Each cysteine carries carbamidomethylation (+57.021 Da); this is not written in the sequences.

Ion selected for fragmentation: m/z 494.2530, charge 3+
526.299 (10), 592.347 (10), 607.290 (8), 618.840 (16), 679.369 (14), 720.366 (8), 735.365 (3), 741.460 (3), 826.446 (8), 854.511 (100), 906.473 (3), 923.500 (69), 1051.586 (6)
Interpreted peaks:
- 592.347: y5
- 679.369: y6 +S
- 826.446: y7 +F
- 923.500: y8 +P
- 1051.586: y9 +K
- 526.299: y9(2+)
- 618.840: y11(2+) +GQ
- 906.473: y8-17
- 607.290: int PFSFQ
- 720.366: int PFSFQI
Top hit: DEGQKPFSFQIGK, 99%
Modified residues: none | Theoretical neutral mass: 1479.7358 Da | Precursor mass error: +0.9 ppm | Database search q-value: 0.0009 | Species: Arabidopsis thaliana | Order not shown by the fragments: D1-E2, G3-Q4, F9-K13

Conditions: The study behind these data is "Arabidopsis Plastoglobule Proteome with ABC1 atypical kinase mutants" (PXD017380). Origin (species): Arabidopsis thaliana. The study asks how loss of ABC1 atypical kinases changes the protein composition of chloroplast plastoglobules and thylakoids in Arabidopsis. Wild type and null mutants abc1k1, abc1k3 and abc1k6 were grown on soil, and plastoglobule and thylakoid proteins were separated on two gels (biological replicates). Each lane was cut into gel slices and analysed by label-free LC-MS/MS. Recorded for this sample: strain: Col-0; time: 2.5 weeks growth; medium: soil, 16 hour photoperiod. Proteins were digested with trypsin. These spectra were measured on Q Exactive.